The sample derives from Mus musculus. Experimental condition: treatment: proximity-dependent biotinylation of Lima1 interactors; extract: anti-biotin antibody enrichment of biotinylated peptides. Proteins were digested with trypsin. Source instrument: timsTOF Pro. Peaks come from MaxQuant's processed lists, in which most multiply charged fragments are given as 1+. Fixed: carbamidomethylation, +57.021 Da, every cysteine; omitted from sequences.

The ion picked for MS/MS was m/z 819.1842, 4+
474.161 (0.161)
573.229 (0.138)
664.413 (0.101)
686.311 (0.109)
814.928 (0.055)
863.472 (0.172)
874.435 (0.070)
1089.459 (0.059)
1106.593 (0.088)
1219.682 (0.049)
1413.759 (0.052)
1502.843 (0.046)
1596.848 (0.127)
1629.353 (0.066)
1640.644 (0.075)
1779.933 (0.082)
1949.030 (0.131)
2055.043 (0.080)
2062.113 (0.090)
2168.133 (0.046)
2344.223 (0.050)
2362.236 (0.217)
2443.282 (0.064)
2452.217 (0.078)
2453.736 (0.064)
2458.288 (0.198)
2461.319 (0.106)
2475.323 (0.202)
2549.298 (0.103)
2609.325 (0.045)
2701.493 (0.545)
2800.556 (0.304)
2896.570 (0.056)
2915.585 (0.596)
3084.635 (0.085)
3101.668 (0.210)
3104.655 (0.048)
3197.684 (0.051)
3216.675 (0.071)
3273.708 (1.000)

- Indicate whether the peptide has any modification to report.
  No reportable modification.

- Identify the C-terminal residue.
  Lysine, i.e. K.

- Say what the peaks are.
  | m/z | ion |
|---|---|
| 474.161 | b4 |
| 573.229 | b5 |
| 664.413 | y6 |
| 686.311 | b6 |
| 814.928 | p-NH3 4+ |
| 863.472 | y24 3+ |
| 874.435 | b15 2+ |
| 1106.593 | y11 |
| 1219.682 | y12 |
| 1413.759 | y14 |
| 1949.030 | y19 |
| 2055.043 | b18 |
| 2062.113 | y20 |
| 2168.133 | b19 |
| 2344.223 | y22-H2O |
| 2362.236 | y22 |
| 2458.288 | y23-NH3 |
| 2475.323 | y23 |
| 2701.493 | y25 |
| 2800.556 | y26 |
| 2915.585 | y27 |
| 3084.635 | y28-NH3 |
| 3101.668 | y28 |
| 3216.675 | y29 |
| 3273.708 | p |

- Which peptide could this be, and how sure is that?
  GDWDVLILHYLGLDHIGHISGPNSPLIGHK
Confidence: confident
Also possible: n/a

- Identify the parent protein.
  Phosphatidylinositol glycan anchor biosynthesis, class G (Pigg, D3Z3Y1), residues 206 to 235.